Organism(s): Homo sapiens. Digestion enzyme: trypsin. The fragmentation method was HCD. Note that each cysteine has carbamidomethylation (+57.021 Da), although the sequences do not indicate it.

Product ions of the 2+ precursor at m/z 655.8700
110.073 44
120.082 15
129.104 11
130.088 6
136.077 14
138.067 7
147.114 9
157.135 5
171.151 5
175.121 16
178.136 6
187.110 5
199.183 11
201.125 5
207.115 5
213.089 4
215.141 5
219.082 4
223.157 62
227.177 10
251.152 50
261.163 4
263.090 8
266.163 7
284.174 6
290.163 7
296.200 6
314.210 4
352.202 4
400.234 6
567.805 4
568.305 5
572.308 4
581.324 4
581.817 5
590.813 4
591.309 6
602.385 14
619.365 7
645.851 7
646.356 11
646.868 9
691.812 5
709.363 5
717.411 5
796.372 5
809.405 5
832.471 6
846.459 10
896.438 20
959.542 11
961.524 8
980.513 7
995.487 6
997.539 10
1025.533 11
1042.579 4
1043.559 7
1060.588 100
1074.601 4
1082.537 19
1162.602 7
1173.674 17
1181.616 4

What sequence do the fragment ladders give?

A precursor at m/z 655.8700 with charge 2+ means a neutral mass of 1309.725 Da.

From a start of water plus a proton (19.018), the y ions read from the C-terminal end:
y1 175.121: +156.103 = R
y? 602.385: +427.264 = unidentified residues
y? 717.411: +115.026 = D
y? 846.459: +129.048 = E
y? 959.542: +113.083 = L/I
y? 1060.588: +101.046 = T
y? 1173.674: +113.086 = L/I
The last y ion falls 137.06 short of MH+, which corresponds to H

b ladder from the N-terminus, baseline proton = 1.007:
b2 251.152: +250.145 = a gap, perhaps H + L/I
b3 352.202: +101.050 = T
b? 709.363: +357.161 = unidentified residues

What the steps support is HLTLED[427.264]R; they leave the rest open. L stands for leucine or isoleucine, which have the same mass.

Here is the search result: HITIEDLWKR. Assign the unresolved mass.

The gap of 427.264 is LWK, calculated 427.258.
Peptide mass: 1309.714 Da (calculated).

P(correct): 99%
Fragment annotation:
- y1, 175.121
- y4, 602.385
- y5, 717.411
- y6, 846.459
- y7, 959.542
- y8, 1060.588
- y9, 1173.674
- b2, 251.152
- b3, 352.202
- b6, 709.363
- y8-H2O, 1042.579
- y8-NH3, 1043.559
- a2, 223.157
- p-H2O^2+, 646.868
- int IT, 215.141
- immonium H, 110.073